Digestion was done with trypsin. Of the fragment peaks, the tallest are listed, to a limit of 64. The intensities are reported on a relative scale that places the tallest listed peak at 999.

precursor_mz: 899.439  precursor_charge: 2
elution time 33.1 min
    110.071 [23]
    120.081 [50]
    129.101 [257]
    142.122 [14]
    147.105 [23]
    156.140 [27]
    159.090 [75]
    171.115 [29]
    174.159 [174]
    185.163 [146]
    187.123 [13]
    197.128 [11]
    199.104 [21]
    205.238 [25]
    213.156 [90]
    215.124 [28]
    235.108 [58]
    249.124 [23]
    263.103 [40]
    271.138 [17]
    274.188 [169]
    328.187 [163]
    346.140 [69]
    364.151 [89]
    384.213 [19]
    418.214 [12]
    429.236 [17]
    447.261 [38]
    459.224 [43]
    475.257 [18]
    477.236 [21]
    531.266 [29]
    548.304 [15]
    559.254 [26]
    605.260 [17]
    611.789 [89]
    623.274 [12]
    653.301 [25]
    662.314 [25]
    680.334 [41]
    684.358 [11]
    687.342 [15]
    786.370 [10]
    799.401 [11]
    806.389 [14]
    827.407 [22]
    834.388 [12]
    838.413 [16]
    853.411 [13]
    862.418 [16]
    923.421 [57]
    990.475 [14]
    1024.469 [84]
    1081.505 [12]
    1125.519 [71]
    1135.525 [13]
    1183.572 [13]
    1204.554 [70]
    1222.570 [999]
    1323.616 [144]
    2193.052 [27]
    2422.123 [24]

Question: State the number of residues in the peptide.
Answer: 15 residues.

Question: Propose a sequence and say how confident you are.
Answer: LVDFTPTTNEQYDVR
Probability correct: 0.99

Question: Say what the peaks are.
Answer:
| m/z | ion |
|---|---|
| 120.08 | Imm-F |
| 185.16 | a_2 |
| 235.11 | internal-DF-CO |
| 249.12 | internal-FT |
| 263.10 | internal-DF |
| 274.19 | y_2 |
| 328.19 | b_3 |
| 346.14 | internal-DFT-H2O |
| 364.15 | internal-DFT |
| 447.26 | a_4 |
| 475.26 | b_4 |
| 611.79 | y_10++ |
| 653.30 | y_11-H2O++ |
| 662.31 | y_11++ |
| 680.33 | y_5 |
| 834.39 | y_14-NH3++ |
| 923.42 | y_7 |
| 1024.47 | y_8 |
| 1125.52 | y_9 |
| 1204.55 | y_10-H2O |
| 1222.57 | y_10 |
| 1323.62 | y_11 |

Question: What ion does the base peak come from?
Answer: The ion observed at m/z 1222.570 is y_10. It represents the last 10 residues (PTTNEQYDVR), charge 1+.

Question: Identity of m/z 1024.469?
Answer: m/z 1024.469 represents y_8, namely the last 8 residues (TNEQYDVR), charge 1+.